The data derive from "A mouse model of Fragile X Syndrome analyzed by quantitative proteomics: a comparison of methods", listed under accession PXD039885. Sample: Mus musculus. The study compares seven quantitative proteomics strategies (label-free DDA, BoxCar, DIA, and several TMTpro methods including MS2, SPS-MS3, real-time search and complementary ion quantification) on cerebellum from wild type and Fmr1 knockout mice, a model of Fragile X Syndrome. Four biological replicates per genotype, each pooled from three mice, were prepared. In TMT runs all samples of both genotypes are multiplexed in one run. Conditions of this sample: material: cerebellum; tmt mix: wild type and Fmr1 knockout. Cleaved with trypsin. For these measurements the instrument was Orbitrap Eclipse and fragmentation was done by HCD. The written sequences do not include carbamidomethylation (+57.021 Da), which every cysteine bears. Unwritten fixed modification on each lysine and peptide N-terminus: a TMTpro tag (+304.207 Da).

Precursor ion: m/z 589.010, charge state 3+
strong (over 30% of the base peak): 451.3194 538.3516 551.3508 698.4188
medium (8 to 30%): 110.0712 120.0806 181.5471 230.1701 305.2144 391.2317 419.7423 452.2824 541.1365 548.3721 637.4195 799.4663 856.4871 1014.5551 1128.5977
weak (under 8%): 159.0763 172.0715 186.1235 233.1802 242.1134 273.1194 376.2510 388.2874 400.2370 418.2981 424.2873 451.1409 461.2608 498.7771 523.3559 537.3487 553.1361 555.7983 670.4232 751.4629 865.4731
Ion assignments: y(1) at 451.3194; y(2) at 538.3516; y(3) at 637.4195; y(4) at 751.4629; b(1) at 452.2824; b(2) at 551.3508; b(3) at 698.4188; b(4) at 799.4663; b(5) at 856.4871; b(7) at 1014.5551; b(8) at 1128.5977; a(1) at 424.2873; a(2) at 523.3559; a(3) at 670.4232; internal-TG at 159.0763; internal-GN at 172.0715; internal-TGN at 273.1194; immonium F at 120.0806; cleaved tag at 305.2144
Leading candidate: FVFTGTGNVSK (confidence 0.99)
Formula: C69[13C]14H131N15[15N]4O22
Calculated monoisotopic mass: 1764.0067 Da
Intensity explained: 73%
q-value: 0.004
Neutral mass: 1764.008 Da
Peptide ends: one end was not made by the enzyme